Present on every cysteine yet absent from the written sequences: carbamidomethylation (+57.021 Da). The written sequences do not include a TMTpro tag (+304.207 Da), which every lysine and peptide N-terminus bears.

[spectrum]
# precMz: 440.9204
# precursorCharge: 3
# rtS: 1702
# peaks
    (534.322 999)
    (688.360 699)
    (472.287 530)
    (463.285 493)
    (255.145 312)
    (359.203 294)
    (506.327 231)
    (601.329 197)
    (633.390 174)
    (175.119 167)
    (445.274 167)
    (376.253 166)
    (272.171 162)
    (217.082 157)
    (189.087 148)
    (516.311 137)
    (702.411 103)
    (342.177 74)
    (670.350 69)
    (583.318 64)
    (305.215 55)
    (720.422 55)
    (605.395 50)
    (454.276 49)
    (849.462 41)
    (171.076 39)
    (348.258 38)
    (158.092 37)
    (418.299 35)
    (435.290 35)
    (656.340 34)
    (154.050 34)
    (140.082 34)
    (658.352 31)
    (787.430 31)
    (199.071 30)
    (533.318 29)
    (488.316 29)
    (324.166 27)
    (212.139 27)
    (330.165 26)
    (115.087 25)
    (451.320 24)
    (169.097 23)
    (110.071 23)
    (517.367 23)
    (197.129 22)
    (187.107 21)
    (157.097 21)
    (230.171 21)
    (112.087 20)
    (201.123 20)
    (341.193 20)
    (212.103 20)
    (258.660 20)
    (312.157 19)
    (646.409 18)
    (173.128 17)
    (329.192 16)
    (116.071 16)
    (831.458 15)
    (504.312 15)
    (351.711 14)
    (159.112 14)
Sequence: ASAVSELSPR - confident
Elemental formula: C50[13C]7H98N14[15N]2O19
Matched intensity: 91%
Bonds covered: 9 of 9
Annotation:
m/z 112.087: imm(R-NH3)
m/z 158.092: y1-NH3
m/z 159.112: int(VS-CO)
m/z 169.097: int(VS-H2O)
m/z 173.128: int(LS-CO)
m/z 175.119: y1
m/z 187.107: int(VS)
m/z 189.087: int(SE-CO)
m/z 199.071: int(SE-H2O)
m/z 201.123: int(LS)
m/z 217.082: int(SE)
m/z 255.145: y2-NH3
m/z 272.171: y2
m/z 305.215: tag ion
m/z 312.157: int(SEL-H2O)
m/z 330.165: int(SEL)
m/z 341.193: y3-H2O
m/z 342.177: y3-NH3
m/z 348.258: a1
m/z 359.203: y3
m/z 376.253: b1
m/z 435.290: a2
m/z 445.274: b2-H2O
m/z 454.276: y4-H2O
m/z 463.285: b2
m/z 472.287: y4
m/z 506.327: a3
m/z 516.311: b3-H2O
m/z 534.322: b3
m/z 583.318: y5-H2O
m/z 601.329: y5
m/z 605.395: a4
m/z 633.390: b4
m/z 670.350: y6-H2O
m/z 688.360: y6
m/z 702.411: b5-H2O
m/z 720.422: b5
m/z 787.430: y7
m/z 831.458: b6-H2O
m/z 849.462: b6

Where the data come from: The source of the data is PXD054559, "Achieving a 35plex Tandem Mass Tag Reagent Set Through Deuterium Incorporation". Species of origin: Homo sapiens. The sample: material: cells. Proteins were proteolysed with trypsin. Fragmentation technique: HCD.